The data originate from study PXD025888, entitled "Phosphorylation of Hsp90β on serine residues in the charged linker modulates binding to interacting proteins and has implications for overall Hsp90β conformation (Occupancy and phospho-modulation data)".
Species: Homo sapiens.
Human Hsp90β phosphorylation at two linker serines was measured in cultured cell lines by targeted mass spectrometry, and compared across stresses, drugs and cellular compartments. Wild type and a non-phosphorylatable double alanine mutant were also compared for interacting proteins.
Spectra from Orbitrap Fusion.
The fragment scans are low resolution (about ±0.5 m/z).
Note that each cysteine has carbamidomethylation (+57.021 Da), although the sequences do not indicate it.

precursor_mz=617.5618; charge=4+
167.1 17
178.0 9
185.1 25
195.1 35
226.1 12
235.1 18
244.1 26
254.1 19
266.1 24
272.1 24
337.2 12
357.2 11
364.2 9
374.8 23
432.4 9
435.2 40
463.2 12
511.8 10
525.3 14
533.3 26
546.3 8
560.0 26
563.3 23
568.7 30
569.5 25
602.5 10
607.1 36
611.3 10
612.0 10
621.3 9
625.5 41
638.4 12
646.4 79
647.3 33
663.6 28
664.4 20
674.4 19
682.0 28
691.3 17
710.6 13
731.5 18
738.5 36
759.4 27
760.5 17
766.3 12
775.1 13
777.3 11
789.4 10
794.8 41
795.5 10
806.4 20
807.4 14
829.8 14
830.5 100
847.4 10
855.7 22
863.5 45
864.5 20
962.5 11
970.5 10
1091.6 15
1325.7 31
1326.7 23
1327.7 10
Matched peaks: y1 +R(+10.01) 185.1, y2 +S 272.1, y3 +Y 435.2, y4 +Q 563.3, y5 +Q 691.3, y6 +D 806.4, b7 738.5, b9^2+ +FH 511.8, b10^2+ +N 568.7, b11^2+ +L 625.5, b13^2+ +LG 710.6, b14^2+ +E 775.1, y1-18 167.1, y2-18 254.1, y4-17 546.3, y6-17 789.4, b6-18 621.3, b10-18^2+ 560.0, a6 611.3, b12^2+ or y17^3+ 682.0
Call: ESHATLVFHNLLGEIDQQYSR(+10.01) (very strong, 99%)
Theoretical neutral mass: 2466.2167 Da
Intensity explained: 30%
Backbone bonds with an ion: 12 of 20
Source protein: Signal transducer and activator of transcription 3 (STAT3, P40763)
Residues: 50-70
Order taken from the database: E1-V7, F8-H9, L12-G13